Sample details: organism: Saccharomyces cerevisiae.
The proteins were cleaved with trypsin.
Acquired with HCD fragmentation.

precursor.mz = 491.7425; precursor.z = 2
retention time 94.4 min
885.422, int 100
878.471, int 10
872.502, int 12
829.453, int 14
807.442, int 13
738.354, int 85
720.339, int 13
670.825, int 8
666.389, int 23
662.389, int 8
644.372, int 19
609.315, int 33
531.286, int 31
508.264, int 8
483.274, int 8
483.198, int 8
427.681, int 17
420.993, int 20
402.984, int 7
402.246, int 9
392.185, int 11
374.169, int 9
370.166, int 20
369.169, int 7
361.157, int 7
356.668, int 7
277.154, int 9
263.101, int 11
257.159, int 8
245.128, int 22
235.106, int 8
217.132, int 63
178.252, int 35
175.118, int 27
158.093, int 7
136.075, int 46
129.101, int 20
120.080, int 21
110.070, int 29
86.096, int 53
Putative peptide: PFETWFR (0.99)
Modified residues: none; Calculated monoisotopic mass: 981.4709 Da; Error: -0.4 ppm; Intensity explained: 45%; Precursor neutral mass: 981.470 Da
Identified fragments: {"y6": 885.422, "y5": 738.354, "a2": 217.132, "y4": 609.315, "y1": 175.118, "b2": 245.128, "immonium F": 120.080, "y5-H2O": 720.339, "b3": 374.169, "y3": 508.264, "y1-NH3": 158.093}